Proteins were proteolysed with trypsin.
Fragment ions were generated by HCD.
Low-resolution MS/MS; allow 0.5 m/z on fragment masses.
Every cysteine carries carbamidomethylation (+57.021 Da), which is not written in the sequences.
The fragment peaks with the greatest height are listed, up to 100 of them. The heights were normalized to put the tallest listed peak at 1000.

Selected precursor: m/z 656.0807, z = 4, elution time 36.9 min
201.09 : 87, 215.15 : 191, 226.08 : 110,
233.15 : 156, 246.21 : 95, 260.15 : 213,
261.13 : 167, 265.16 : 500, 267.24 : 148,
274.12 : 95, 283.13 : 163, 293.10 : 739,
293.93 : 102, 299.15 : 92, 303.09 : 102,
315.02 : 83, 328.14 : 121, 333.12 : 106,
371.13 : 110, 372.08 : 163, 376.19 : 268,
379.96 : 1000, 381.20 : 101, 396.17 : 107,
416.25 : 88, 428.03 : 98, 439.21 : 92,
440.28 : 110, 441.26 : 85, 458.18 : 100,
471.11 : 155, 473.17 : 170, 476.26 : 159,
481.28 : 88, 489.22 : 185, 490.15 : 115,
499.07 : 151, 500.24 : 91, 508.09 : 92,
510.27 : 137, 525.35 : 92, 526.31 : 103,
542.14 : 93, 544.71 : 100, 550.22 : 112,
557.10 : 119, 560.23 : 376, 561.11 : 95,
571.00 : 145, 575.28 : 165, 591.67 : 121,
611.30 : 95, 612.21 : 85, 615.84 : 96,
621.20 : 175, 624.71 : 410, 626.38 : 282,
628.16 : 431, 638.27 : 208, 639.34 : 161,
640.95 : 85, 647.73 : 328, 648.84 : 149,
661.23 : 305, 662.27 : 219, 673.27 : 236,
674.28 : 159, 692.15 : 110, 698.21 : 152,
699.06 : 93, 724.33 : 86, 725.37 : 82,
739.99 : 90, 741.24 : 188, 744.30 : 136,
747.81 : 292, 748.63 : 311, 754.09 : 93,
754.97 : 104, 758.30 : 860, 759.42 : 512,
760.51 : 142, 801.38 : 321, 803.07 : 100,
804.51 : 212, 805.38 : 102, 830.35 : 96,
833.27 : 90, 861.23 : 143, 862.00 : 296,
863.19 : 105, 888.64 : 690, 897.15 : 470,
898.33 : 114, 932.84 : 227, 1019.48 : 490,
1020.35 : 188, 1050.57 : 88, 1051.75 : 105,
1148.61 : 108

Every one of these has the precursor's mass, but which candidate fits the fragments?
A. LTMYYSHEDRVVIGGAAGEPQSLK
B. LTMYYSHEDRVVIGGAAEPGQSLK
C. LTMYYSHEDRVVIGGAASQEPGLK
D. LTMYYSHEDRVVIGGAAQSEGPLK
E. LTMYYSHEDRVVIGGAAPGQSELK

Option: E; peptide: LTMYYSHEDRVVIGGAAPGQSELK.

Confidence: 0.99
Interpreted peaks:
758.30: y(7)
759.42: y(7) isotope
897.15: b(16)^2+
661.23: y(6)
747.81: b(12)^2+
260.15: y(2)
804.51: b(13)^2+
215.15: b(2)
476.26: y(4)
328.14: b(3)-H2O